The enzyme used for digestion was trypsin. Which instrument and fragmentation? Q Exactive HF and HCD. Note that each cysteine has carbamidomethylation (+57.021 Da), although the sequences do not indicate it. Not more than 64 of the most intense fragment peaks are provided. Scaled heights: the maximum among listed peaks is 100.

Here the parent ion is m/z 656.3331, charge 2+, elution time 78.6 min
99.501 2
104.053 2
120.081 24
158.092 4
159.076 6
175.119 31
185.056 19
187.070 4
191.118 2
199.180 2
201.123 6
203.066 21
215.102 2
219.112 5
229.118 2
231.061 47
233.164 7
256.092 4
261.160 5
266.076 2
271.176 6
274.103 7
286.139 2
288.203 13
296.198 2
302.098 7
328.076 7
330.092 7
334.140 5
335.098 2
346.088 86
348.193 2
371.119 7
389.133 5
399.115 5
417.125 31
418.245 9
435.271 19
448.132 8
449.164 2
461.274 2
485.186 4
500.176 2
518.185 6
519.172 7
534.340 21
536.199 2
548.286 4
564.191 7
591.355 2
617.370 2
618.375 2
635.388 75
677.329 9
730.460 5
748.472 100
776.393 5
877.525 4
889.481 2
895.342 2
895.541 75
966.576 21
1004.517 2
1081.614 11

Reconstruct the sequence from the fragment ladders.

The precursor has m/z 656.3331 and charge 2+, which gives a neutral mass of 1310.652 Da.

Take water plus a proton (19.018) as the start and read the y series from the C-terminus:
y1 175.119: +156.101 = R
y2 288.203: +113.084 = L/I
y3 435.271: +147.068 = F
y4 534.340: +99.069 = V
y5 635.388: +101.048 = T
y6 748.472: +113.084 = L/I
y7 895.541: +147.069 = F
y8 966.576: +71.035 = A
From the final y ion to the full peptide (MH+): 345.08 = a gap (residues unknown)

From a start of one proton (1.007), the b ions read from the N-terminal end:
b2 231.061: +230.054 = maybe D + D
b3 346.088: +115.027 = D
b4 417.125: +71.037 = A
b5 564.191: +147.066 = F

So far the sequence reads [230.054]DAFLTVFLR, with masses in place of the unread parts. Any L could be I.

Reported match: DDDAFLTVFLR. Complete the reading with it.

The gap of 230.054 is DD, calculated 230.054.
Calculated mass 1310.651 Da; observed 1310.652 Da.

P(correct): 0.99
Fragment matches: 175.12 = y1, 288.20 = y2, 435.27 = y3, 534.34 = y4, 635.39 = y5, 748.47 = y6, 895.54 = y7, 966.58 = y8, 231.06 = b2, 346.09 = b3, 417.13 = b4, 564.19 = b5, 158.09 = y1-NH3, 271.18 = y2-NH3, 418.25 = y3-NH3, 730.46 = y6-H2O, 877.53 = y7-H2O, 328.08 = b3-H2O, 399.12 = b4-H2O, 203.07 = a2, 389.13 = a4, 536.20 = a5, 159.08 = internal DA-CO, 187.07 = internal DA, 191.12 = internal AF-CO, 201.12 = internal TV, 219.11 = internal AF, 233.16 = internal FL-CO, 261.16 = internal FL, 302.10 = internal DDA, 334.14 = internal DAF, 348.19 = internal TVF, 449.16 = internal DDAF, 461.27 = internal FLTV, 120.08 = F immonium
Likely interfering peptide: VDAADEEMVDLVEMEIR, 3+, precursor 655.30. Ions: 215.10 = b2, 286.14 = b3, 548.29 = y4, 677.33 = y5, 776.39 = y6, 889.48 = y7